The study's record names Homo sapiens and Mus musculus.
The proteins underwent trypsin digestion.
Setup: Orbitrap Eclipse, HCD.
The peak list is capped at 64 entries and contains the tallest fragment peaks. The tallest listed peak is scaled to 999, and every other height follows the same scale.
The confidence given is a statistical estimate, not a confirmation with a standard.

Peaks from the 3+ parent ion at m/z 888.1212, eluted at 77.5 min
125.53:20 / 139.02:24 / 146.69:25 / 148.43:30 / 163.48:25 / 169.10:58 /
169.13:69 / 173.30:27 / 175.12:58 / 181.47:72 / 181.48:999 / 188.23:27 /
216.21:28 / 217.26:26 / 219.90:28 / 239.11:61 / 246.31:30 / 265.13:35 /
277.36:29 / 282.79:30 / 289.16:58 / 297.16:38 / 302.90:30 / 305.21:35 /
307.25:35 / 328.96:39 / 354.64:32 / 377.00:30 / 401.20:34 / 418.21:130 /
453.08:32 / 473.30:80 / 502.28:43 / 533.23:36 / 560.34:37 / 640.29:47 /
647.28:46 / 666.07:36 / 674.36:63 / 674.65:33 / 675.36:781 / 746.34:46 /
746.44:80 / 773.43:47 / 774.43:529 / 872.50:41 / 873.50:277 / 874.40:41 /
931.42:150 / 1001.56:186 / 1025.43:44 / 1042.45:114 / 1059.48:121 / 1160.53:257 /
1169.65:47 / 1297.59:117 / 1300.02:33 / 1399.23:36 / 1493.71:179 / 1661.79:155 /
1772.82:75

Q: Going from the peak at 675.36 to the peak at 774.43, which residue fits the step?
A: The difference is 99.07, which corresponds to valine (V), residue mass 99.07.

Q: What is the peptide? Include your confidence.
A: [TMTpro]-PASDVVQPAPVHTQGQVNDENR
Probability: 99%

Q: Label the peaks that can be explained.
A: 175.12 y1 | 289.16 y2 | 418.21 y3 | 533.23 y4 | 647.28 y5 | 746.34 y6 | 874.40 y7 | 931.42 y8 | 1059.48 y9 | 1160.53 y10 | 1297.59 y11 | 1493.71 y13 | 1661.79 y15 | 473.30 b2 | 560.34 b3 | 675.36 b4 | 774.43 b5 | 873.50 b6 | 1001.56 b7 | 1169.65 b9 | 1042.45 y9-NH3 | 640.29 y11-H2O++ | 1772.82 y16-NH3 | 746.44 a5 | 169.10 int. PA | 239.11 int. HT | 297.16 int. QPA | 401.20 int. SDVV | 502.28 int. PAPVH | 305.21 intact tag

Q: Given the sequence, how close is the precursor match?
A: Calculated m/z 888.1217 implies an error of -0.5 ppm.

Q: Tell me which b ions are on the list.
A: b2, b3, b4, b5, b6, b7 and b9.

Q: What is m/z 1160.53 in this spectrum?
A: m/z 1160.53 corresponds to y10, i.e. the last 10 residues (TQGQVNDENR), charge 1+.